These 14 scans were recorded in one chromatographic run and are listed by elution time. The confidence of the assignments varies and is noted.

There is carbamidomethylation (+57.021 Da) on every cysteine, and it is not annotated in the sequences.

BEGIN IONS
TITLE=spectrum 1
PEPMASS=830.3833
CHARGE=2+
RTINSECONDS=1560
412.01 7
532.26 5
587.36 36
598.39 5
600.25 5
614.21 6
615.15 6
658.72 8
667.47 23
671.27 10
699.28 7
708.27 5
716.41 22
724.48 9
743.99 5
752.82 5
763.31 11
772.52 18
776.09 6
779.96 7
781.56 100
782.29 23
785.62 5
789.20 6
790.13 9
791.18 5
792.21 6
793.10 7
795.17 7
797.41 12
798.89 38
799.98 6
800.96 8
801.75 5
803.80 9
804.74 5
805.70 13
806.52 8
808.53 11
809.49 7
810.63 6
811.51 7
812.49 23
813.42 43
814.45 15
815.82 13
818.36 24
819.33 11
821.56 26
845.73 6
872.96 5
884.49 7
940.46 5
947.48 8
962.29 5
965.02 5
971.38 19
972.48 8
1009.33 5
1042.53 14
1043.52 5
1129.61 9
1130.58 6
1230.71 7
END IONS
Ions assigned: 598.39 is y5; 813.42 is y7 +SQ; 884.49 is y8 +A; 971.38 is y9 +S; 1042.53 is y10 +A; 1129.61 is y11 +S; 1230.71 is y12 +T; 412.01 is b4-H2O; 600.25 is b6-H2O; 671.27 is b7-H2O; 821.56 is p-H2O++; 814.45 is y7 M+1; 972.48 is y9 M+1; 1043.52 is y10 M+1; 1130.58 is y11 M+1
Sequence: GNT[+27.9949]ETSASASQTNHVK
Reliability: 40%
Other contenders: [+27.9949]-GNTETSASASQTNHVK, 30%

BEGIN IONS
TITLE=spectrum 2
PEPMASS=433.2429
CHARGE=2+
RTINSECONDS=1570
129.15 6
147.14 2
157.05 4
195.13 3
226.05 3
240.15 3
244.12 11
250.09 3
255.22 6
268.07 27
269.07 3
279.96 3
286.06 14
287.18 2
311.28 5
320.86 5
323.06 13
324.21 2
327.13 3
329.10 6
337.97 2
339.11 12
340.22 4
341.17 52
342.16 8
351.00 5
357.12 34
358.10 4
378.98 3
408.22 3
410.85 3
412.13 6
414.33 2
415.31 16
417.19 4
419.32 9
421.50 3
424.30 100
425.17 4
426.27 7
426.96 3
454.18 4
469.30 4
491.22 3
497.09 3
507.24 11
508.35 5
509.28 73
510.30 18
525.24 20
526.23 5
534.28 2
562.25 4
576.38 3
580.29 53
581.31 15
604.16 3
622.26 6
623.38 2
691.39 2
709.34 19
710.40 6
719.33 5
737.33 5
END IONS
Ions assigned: 147.14 is y1 +K; 244.12 is y2 +P; 341.17 is y3 +P; 412.13 is y4 +A; 509.28 is y5 +P; 580.29 is y6 +A; 709.34 is y7 +E; 157.05 is b1 +[+27.9949]-K; 286.06 is b2 +E; 357.12 is b3 +A; 454.18 is b4 +P; 525.24 is b5 +A; 622.26 is b6 +P; 719.33 is b7 +P; 268.07 is b2-H2O; 339.11 is b3-H2O; 507.24 is b5-H2O; 329.10 is a3; 424.30 is p-H2O++; 358.10 is b3 M+1; 508.35 is b5-H2O M+1; 510.30 is y5 M+1; 526.23 is b5 M+1; 581.31 is y6 M+1; 623.38 is b6 M+1; 710.40 is y7 M+1
Sequence: [+27.9949]-KEAPAPPK
Reliability: 90%
Other contenders: none in contention
Modified residues: formylation on the N-terminus
Calculated monoisotopic mass: 864.4705 Da
Explained intensity: 75%
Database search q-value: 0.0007
Protein: Large ribosomal subunit protein uL23 (RPL23A, P62750)

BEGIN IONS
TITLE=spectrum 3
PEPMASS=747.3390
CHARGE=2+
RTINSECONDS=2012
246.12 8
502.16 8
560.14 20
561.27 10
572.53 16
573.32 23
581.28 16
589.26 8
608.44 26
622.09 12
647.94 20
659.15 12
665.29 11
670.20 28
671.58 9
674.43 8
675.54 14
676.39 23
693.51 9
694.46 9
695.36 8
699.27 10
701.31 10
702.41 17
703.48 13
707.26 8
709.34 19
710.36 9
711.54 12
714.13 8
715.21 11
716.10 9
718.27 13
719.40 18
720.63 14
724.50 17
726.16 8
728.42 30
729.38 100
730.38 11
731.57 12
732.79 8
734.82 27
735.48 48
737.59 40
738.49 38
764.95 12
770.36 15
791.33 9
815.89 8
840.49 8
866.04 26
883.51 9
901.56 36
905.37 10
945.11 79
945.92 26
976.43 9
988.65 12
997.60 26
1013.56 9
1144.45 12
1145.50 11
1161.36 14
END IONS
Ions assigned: 699.27 is y6; 770.36 is y7 +A; 883.51 is y8 +I; 724.50 is b6; 674.43 is b12++
Sequence: SYCAEIAHNVS[+27.9949]SK
Reliability: 20%
Other contenders: SYCAEIAHNVSS[+27.9949]K, 15%

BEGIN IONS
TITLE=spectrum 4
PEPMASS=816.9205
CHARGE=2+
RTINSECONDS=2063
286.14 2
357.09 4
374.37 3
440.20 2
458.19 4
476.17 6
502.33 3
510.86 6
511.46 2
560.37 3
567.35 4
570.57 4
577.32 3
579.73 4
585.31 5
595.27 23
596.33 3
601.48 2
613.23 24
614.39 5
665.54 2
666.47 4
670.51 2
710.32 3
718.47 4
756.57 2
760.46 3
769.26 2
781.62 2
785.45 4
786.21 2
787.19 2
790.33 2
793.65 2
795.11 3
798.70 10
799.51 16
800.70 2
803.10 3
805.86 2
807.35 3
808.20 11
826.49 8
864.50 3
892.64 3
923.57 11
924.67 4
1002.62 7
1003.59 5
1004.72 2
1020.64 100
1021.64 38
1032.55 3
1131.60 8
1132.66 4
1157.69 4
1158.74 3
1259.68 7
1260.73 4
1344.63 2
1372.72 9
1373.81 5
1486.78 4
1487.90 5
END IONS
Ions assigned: 374.37 is y3 +LNK; 502.33 is y4 +Q; 601.48 is y5 +V; 826.49 is y8 +GPA; 923.57 is y9 +P; 1020.64 is y10 +P; 510.86 is y10++; 1157.69 is y11 +H; 665.54 is y13++ +AT; 476.17 is b5; 613.23 is b6 +H; 710.32 is b7 +P; 807.35 is b8 +P; 864.50 is b9 +G; 1032.55 is b11 +PA; 1131.60 is b12 +V; 1259.68 is b13 +Q; 1372.72 is b14 +L; 1486.78 is b15 +N; 1002.62 is y10-H2O; 286.14 is b3-H2O; 357.09 is b4-H2O; 458.19 is b5-H2O; 595.27 is b6-H2O; 585.31 is a6; 808.20 is p-H2O++; 596.33 is b6-H2O M+1; 614.39 is b6 M+1; 924.67 is y9 M+1; 1021.64 is y10 M+1; 1132.66 is b12 M+1; 1158.74 is y11 M+1; 1260.73 is b13 M+1; 1373.81 is b14 M+1
Sequence: [+27.9949]-SSTATHPPGPAVQLNK
Reliability: 50%
Other contenders: SS[+27.9949]TATHPPGPAVQLNK, 15%; S[+27.9949]STATHPPGPAVQLNK, 15%; SST[+27.9949]ATHPPGPAVQLNK, 10%
Protein: Ribosomal RNA processing protein 1 homolog B (RRP1B, Q14684)

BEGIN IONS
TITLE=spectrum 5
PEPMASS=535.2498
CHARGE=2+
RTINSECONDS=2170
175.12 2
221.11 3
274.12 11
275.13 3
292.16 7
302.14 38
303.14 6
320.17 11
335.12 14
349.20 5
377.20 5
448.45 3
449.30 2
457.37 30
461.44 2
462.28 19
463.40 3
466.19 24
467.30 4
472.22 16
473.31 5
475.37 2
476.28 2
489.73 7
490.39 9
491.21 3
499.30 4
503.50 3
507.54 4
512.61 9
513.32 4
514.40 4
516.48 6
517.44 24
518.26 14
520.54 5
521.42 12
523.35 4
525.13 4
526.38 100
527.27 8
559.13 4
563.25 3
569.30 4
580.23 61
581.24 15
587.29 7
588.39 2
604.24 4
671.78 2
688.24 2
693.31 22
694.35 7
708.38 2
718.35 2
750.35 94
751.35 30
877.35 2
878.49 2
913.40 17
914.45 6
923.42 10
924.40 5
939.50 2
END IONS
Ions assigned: 175.12 is y1 +R; 335.12 is y2 +C; 466.19 is y3 +M; 580.23 is y4 +N; 693.31 is y5 +L; 750.35 is y6 +G; 913.40 is y7 +Y; 457.37 is y7++; 320.17 is b2 +[+27.9949]-KY; 377.20 is b3 +G; 490.39 is b4 +L; 604.24 is b5 +N; 563.25 is y4-NH3; 302.14 is b2-H2O; 472.22 is b4-H2O; 587.29 is b5-NH3; 718.35 is b6-NH3; 877.35 is b7-H2O; 292.16 is a2; 349.20 is a3; 462.28 is a4; 526.38 is p-H2O++; 467.30 is y3 M+1; 491.21 is b4 M+1; 581.24 is y4 M+1; 588.39 is b5-NH3 M+1; 694.35 is y5 M+1; 751.35 is y6 M+1; 914.45 is y7 M+1
Sequence: [+27.9949]-KYGLNMCR
Reliability: 85%
Other contenders: none in contention
Modified residues: formylation on the N-terminus
Calculated monoisotopic mass: 1068.4845 Da
Explained intensity: 75%
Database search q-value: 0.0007
Protein: Small ribosomal subunit protein uS14 (RPS29, P62273)

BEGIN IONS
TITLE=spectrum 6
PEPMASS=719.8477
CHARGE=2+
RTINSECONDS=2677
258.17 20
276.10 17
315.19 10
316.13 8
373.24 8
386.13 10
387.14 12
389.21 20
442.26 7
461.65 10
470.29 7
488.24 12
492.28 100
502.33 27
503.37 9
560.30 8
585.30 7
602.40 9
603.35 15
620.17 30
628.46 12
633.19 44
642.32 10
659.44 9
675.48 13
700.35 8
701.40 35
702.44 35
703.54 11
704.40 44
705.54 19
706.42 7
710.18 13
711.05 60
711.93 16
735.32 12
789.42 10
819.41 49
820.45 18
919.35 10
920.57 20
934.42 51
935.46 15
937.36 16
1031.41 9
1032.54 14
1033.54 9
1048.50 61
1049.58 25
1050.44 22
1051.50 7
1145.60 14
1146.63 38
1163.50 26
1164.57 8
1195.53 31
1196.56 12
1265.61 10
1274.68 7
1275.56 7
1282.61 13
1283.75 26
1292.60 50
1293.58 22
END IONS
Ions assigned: 276.10 is y2 +EK; 389.21 is y3 +I; 502.33 is y4 +L; 633.19 is y5 +M; 704.40 is y6 +A; 819.41 is y7 +D; 934.42 is y8 +D; 1048.50 is y9 +N; 1195.53 is y10 +F; 1282.61 is y11 +S; 620.17 is b5; 735.32 is b6 +D; 937.36 is b8 +AM; 1163.50 is b10 +LI; 1292.60 is b11 +E; 258.17 is y2-H2O; 1031.41 is y9-NH3; 373.24 is b3-H2O; 488.24 is b4-NH3; 603.35 is b5-NH3; 919.35 is b8-H2O; 1145.60 is b10-H2O; 1274.68 is b11-H2O; 1275.56 is b11-NH3; 711.05 is p-H2O++; 503.37 is y4 M+1; 705.54 is y6 M+1; 820.45 is y7 M+1; 935.46 is y8 M+1; 1049.58 is y9 M+1; 1164.57 is b10 M+1; 1196.56 is y10 M+1; 1293.58 is b11 M+1
Sequence: [+27.9949]-KSFNDDAMLIEK
Reliability: 70%
Other contenders: K[+27.9949]SFNDDAMLIEK, 20%
Protein: Methylcrotonoyl-CoA carboxylase subunit alpha, mitochondrial (MCCC1, Q96RQ3)

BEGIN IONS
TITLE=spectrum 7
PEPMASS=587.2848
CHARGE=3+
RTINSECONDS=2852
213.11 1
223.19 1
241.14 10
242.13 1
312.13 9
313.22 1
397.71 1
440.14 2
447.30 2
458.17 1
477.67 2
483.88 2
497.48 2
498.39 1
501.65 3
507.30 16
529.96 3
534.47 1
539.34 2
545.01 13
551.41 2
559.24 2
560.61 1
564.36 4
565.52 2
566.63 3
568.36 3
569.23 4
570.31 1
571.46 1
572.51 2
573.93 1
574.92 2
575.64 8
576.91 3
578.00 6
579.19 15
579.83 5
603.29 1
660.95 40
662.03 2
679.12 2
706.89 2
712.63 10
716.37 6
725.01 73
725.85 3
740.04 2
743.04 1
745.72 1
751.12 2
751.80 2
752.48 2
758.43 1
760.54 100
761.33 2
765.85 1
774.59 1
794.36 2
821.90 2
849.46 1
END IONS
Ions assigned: 447.30 is y7++; 579.19 is y9++ +YT; 660.95 is y10++ +Y; 760.54 is y12++ +AQ; 507.30 is y12+++; 545.01 is y13+++ +L; 241.14 is b2 +[+27.9949]-VL; 312.13 is y2 or b3; 725.01 is y11++ or b12++
Sequence: [+27.9949]-VLAQYYTVTDEHHR
Reliability: 85%
Other contenders: none in contention
Modified residues: formylation on the N-terminus
Calculated monoisotopic mass: 1758.8325 Da
Explained intensity: 70%
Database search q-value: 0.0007
Protein: Cell growth-regulating nucleolar protein (LYAR, Q9NX58)

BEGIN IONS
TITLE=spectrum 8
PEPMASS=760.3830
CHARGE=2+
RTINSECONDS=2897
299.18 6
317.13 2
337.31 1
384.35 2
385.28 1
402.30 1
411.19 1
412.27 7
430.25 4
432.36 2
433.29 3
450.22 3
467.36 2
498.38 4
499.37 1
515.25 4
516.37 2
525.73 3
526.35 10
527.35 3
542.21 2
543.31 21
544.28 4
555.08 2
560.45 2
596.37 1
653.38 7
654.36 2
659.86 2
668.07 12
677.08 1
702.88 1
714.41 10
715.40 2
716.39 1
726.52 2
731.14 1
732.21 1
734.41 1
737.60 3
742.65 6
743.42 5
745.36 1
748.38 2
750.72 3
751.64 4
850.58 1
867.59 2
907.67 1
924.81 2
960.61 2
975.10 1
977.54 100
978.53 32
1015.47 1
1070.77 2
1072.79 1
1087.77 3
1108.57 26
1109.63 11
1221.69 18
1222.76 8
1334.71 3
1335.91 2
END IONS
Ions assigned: 433.29 is y4; 596.37 is y5 +Y; 653.38 is y6 +G; 977.54 is y9 +PNI; 1108.57 is y10 +M; 1221.69 is y11 +L; 1334.71 is y12 +I; 668.07 is y12++; 299.18 is b3 +GQI; 412.27 is b4 +L; 543.31 is b5 +M; 867.59 is b8 +PNI; 1087.77 is b10 +GY; 748.38 is y7-H2O; 526.35 is b5-NH3; 515.25 is a5; 726.52 is a7; 751.64 is p-H2O++; 527.35 is b5-NH3 M+1; 544.28 is b5 M+1; 654.36 is y6 M+1; 978.53 is y9 M+1; 1109.63 is y10 M+1; 1222.76 is y11 M+1
Sequence: GQILMPNIGYGS[+27.9949]NK
Reliability: 85%
Other contenders: none in contention
Modified residues: formylation on S12
Calculated monoisotopic mass: 1518.7501 Da
Explained intensity: 77%
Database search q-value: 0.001
Protein: Large ribosomal subunit protein eL32 (RPL32, P62910)

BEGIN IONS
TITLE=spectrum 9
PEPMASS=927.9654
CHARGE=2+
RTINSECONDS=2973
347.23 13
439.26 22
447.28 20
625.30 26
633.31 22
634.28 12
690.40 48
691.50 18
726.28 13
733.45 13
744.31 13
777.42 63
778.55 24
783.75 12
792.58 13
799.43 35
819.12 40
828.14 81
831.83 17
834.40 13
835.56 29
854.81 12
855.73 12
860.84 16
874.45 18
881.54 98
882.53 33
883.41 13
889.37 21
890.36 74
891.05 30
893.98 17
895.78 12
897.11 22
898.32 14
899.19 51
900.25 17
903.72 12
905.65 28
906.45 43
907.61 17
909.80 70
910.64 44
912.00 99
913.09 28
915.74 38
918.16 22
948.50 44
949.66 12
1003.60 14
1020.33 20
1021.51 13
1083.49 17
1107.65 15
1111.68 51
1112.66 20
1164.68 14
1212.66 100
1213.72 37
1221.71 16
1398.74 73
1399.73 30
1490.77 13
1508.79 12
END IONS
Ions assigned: 347.23 is y3 +TVK; 733.45 is y7; 834.40 is y8 +T; 948.50 is y9 +N; 1111.68 is y10 +Y; 1212.66 is y11 +T; 1398.74 is y12 +W; 792.58 is y15++ +GGA; 828.14 is y16++ +A; 744.31 is b8; 1508.79 is b15; 439.26 is b6-H2O; 625.30 is b7-H2O; 726.28 is b8-H2O; 889.37 is b9-H2O; 1003.60 is b10-H2O; 1490.77 is b15-H2O; 949.66 is y9 M+1; 1112.66 is y10 M+1; 1213.72 is y11 M+1; 1399.73 is y12 M+1
Sequence: TVAGGAWTYNTTS[+27.9949]AVTVK
Reliability: 50%
Other contenders: TVAGGAWTYNTT[+27.9949]SAVTVK, 30%
Protein: Large ribosomal subunit protein eL43 (RPL37A, P61513)

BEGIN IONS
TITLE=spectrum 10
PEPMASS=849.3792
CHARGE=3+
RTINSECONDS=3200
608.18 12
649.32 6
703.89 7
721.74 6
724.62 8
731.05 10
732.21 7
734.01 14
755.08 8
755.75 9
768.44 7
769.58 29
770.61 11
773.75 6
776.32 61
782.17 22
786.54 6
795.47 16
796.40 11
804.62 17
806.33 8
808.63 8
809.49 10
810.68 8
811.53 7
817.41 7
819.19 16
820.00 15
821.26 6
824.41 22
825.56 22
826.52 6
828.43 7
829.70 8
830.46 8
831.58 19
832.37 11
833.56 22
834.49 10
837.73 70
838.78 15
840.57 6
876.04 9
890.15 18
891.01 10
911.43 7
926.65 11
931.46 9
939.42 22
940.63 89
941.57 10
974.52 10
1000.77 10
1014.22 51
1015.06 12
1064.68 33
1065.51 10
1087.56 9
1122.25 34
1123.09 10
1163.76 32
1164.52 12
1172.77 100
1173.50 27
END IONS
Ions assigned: 824.41 is y8; 939.42 is y9 +S[+27.9949]; 734.01 is y13++; 769.58 is y14++ +A; 833.56 is y15++ +Q; 890.15 is y16++ +L; 940.63 is y17++ +T; 1014.22 is y18++ +F; 1064.68 is y19++ +T; 1122.25 is y20++ +D; 1172.77 is y21++ +T; 768.44 is b7; 731.05 is b13++; 804.62 is b14++ +F; 649.32 is b6-H2O
Sequence: AMTDTFTLQAHDQFS[+27.9949]PFSSSSGR
Reliability: 25%
Other contenders: AMTDTFTLQAHDQFSPFSSSS[+27.9949]GR, 15%; AMTDTFTLQAHDQFSPFS[+27.9949]SSSGR, 15%; AMTDTFTLQAHDQFSPFSS[+27.9949]SSGR, 15%

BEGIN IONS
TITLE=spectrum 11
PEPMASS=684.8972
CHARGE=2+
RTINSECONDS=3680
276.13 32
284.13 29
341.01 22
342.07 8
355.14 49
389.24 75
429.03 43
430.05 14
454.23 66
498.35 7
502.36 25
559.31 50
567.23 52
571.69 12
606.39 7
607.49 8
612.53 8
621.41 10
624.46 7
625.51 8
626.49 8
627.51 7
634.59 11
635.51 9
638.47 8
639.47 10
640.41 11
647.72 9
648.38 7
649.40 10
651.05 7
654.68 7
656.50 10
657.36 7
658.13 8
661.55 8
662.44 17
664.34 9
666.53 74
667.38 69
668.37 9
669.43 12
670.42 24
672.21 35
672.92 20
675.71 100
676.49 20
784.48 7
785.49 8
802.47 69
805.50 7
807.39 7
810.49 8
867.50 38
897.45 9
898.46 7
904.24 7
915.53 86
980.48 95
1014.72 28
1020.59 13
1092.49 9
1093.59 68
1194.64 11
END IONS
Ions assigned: 276.13 is y2 +TR; 389.24 is y3 +I; 502.36 is y4 +L; 559.31 is y5 +G; 802.47 is y7 +DQ; 915.53 is y8 +I; 621.41 is y12++; 284.13 is b3 +[+27.9949]-VVG; 355.14 is b4 +A; 454.23 is b5 +V; 567.23 is b6 +I; 810.49 is b8 +DQ; 867.50 is b9 +G; 980.48 is b10 +L; 1093.59 is b11 +I; 1194.64 is b12 +T; 784.48 is y7-H2O; 897.45 is y8-H2O; 612.53 is y12-H2O++; 664.34 is b7-H2O; 675.71 is p-H2O++
Sequence: [+27.9949]-VVGAVIDQGLITR
Reliability: 90%
Other contenders: none in contention
Modified residues: formylation on the N-terminus
Calculated monoisotopic mass: 1367.7773 Da
Explained intensity: 58%
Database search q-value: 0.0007
Protein: Uncharacterized protein C11orf98 (C11orf98, E9PRG8)

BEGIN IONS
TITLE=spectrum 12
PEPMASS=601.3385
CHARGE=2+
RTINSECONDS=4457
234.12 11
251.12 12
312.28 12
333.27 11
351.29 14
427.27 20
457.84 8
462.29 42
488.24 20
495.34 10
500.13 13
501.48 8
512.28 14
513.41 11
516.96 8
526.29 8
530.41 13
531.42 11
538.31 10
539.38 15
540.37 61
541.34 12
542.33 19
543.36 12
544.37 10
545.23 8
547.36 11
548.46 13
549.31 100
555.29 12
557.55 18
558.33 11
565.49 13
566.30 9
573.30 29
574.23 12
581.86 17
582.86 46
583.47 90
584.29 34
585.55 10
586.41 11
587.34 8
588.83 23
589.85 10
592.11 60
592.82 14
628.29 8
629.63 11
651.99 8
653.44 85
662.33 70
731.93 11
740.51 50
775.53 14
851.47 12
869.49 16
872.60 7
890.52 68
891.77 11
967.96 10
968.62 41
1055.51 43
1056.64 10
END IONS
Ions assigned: 234.12 is y2 +SK; 333.27 is y3 +V; 462.29 is y4 +E; 549.31 is y5 +S; 662.33 is y6 +L; 775.53 is y7 +I; 890.52 is y8 +D; 495.34 is y9++ +V; 312.28 is b3 +[+27.9949]-ALV; 427.27 is b4 +D; 540.37 is b5 +I; 653.44 is b6 +L; 740.51 is b7 +S; 869.49 is b8 +E; 968.62 is b9 +V; 1055.51 is b10 +S; 872.60 is y8-H2O; 851.47 is b8-H2O; 592.11 is p-H2O++; 541.34 is b5 M+1; 1056.64 is b10 M+1
Sequence: [+27.9949]-ALVDILSEVSK
Reliability: 90%
Other contenders: none in contention
Modified residues: formylation on the N-terminus
Calculated monoisotopic mass: 1200.6602 Da
Explained intensity: 53%
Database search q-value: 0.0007
Protein: Myb-binding protein 1A (MYBBP1A, Q9BQG0)

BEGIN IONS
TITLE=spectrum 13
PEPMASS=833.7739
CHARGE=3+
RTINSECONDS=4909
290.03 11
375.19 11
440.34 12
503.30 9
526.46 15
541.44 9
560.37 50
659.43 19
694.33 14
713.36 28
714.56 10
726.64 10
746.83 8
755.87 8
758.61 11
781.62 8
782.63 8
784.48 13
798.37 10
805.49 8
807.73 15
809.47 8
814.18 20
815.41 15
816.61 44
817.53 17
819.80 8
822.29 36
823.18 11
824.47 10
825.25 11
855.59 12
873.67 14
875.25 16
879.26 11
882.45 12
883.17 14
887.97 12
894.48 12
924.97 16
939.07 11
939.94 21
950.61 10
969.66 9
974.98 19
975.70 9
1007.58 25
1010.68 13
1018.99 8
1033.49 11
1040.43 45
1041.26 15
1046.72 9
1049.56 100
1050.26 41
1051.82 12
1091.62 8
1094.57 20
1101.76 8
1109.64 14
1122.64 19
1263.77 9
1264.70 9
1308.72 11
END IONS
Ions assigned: 440.34 is y4; 541.44 is y5 +T; 713.36 is y7 +GD; 784.48 is y8 +A; 526.46 is y11++ +PVA; 1049.56 is y20++; 290.03 is b2 +[+27.9949]-NF; 873.67 is b7; 1263.77 is b10 +NLY; 894.48 is b16++; 375.19 is a3; 814.18 is y16++ or b14-H2O++; 855.59 is y9 or b7-H2O; 714.56 is y7 M+1
Sequence: [+27.9949]-NFLPILFNLYGQPVAAGDTPAPR
Reliability: 85%
Other contenders: none in contention
Modified residues: formylation on the N-terminus
Calculated monoisotopic mass: 2498.2958 Da
Explained intensity: 26%
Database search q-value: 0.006
Protein: RRP12-like protein (RRP12, Q5JTH9)

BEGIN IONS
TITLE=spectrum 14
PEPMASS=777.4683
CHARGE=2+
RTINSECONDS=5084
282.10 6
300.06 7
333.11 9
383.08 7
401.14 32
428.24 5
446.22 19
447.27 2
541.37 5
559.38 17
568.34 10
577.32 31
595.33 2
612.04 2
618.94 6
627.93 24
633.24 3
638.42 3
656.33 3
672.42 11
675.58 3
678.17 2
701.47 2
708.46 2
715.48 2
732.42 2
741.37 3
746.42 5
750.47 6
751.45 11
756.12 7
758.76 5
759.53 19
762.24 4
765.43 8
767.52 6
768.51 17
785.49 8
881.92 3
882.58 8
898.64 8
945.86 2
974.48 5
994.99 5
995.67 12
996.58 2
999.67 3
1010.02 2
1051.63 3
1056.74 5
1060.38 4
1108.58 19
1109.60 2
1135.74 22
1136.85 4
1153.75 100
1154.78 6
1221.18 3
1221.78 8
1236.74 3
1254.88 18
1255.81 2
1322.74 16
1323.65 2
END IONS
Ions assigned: 333.11 is y3 +TGR; 446.22 is y4 +L; 559.38 is y5 +I; 672.42 is y6 +I; 785.49 is y7 +L; 898.64 is y8 +I; 999.67 is y9 +T; 1056.74 is y10 +G; 1153.75 is y11 +P; 577.32 is y11++; 1254.88 is y12 +T; 627.93 is y12++; 300.06 is b3 +[+27.9949]-ASI; 401.14 is b4 +T; 656.33 is b7 +PGT; 882.58 is b9 +IL; 995.67 is b10 +I; 1108.58 is b11 +I; 1221.78 is b12 +L; 1322.74 is b13 +T; 428.24 is y4-H2O; 541.37 is y5-H2O; 767.52 is y7-H2O; 1135.74 is y11-H2O; 568.34 is y11-H2O++; 1236.74 is y12-H2O; 282.10 is b3-H2O; 383.08 is b4-H2O; 638.42 is b7-H2O; 751.45 is b8-H2O; 741.37 is a8; 447.27 is y4 M+1; 996.58 is b10 M+1; 1109.60 is b11 M+1; 1136.85 is y11-H2O M+1; 1154.78 is y11 M+1; 1255.81 is y12 M+1; 1323.65 is b13 M+1
Sequence: [+27.9949]-ASITPGTILIILTGR
Reliability: 85%
Other contenders: AS[+27.9949]ITPGTILIILTGR, 5%
Modified residues: formylation on the N-terminus
Calculated monoisotopic mass: 1552.9188 Da
Explained intensity: 79%
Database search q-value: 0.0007
Protein: Large ribosomal subunit protein eL6 (RPL6, Q02878)

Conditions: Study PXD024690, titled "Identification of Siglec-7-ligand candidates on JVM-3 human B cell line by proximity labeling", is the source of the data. Organism of origin: Homo sapiens. Proximity labeling was used to identify Siglec-7 counterreceptor proteins on the chronic lymphocytic leukemia B cell line JVM-3. Cells were labeled with peroxidase-complexed wild-type Siglec-7-Fc or the binding-deficient Siglec-7(R124A)-Fc control, and biotinylated proteins were captured and identified by LC-MS/MS. Sample details: strain: JVM-3; material: cells; treatment: Siglec-7(R124A)-Fc binding-deficient control bait; extract: streptavidin pull-down of proximity-biotinylated proteins. Proteins were digested with trypsin. Measured on LTQ Orbitrap Elite (CID). The fragment scans are low resolution (about ±0.5 m/z).